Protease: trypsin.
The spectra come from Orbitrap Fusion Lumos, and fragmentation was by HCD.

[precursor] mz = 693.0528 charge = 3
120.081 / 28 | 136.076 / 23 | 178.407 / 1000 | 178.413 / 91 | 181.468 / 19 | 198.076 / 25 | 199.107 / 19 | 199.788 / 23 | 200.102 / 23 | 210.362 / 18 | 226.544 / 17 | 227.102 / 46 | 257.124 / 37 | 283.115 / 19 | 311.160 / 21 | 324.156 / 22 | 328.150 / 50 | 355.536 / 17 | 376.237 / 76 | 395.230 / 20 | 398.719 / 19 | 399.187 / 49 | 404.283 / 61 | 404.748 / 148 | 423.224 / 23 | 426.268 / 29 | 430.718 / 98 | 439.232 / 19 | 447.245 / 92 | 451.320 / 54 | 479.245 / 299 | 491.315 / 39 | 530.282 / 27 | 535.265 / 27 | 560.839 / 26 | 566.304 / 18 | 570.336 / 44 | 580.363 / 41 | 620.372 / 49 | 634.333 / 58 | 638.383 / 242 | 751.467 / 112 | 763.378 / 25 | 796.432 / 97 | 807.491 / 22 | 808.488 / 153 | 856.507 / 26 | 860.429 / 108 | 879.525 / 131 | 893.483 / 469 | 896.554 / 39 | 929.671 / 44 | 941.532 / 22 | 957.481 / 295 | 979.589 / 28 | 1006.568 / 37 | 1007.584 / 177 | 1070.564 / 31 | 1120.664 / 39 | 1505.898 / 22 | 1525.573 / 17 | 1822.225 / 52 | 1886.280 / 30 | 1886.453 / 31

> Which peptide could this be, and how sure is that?
(tmtpro)-VSFLGAQLPPEVAAM(ox)AR
Confidence: 99%

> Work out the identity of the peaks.
y5	535.265
y6	634.333
y7	763.378
y8	860.429
y8++	430.718
y9	957.481
y9++	479.245
y10	1070.564
b1	404.283
b2	491.315
b3	638.383
b4	751.467
b5	808.488
b6	879.525
b7	1007.584
b8	1120.664
y6-CH4SO	570.336
y8-CH4SO	796.432
y8-CH4SO++	398.719
y9-CH4SO	893.483
y9-CH4SO++	447.245
y10-CH4SO	1006.568
b3-H2O	620.372
a7	979.589
int GAQ	257.124
int PPE	324.156
int PPEV	423.224
imm. F	120.081

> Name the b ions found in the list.
b1, b2, b3, b4, b5, b6, b7 and b8.

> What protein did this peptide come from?
COMM domain-containing protein 5 (COMMD5, Q9GZQ3), residues 22 to 38.

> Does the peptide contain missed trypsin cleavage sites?
No missed cleavages.